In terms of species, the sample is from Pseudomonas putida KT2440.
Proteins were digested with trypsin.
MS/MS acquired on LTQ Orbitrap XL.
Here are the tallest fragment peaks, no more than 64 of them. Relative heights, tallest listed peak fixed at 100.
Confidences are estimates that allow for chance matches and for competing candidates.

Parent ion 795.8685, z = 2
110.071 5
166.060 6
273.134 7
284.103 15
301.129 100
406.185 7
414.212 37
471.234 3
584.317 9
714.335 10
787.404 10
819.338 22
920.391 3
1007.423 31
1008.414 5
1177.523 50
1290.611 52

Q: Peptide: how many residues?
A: A total of 14 residues.

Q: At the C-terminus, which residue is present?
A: Arginine, written R.

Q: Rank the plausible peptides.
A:
  YHLGLSTPNSDAC[Carbamidomethyl]R - almost certain

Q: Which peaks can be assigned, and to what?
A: Imm-H at 110.07, a2 at 273.13, b2 at 301.13, y3 at 406.19, b3 at 414.21, b4 at 471.23, b5 at 584.32, y13²⁺ at 714.34, y7 at 819.34, y8 at 920.39, y9 at 1007.42, y11 at 1177.52, y12 at 1290.61

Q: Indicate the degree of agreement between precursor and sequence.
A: We calculate m/z 795.8701, so the error is -2.0 ppm.

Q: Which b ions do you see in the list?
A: b2, b3, b4 and b5.

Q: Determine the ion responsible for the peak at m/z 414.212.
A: The m/z 414.212 peak is b3, meaning the first 3 residues (YHL), charge 1+.

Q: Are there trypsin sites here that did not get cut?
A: None were missed.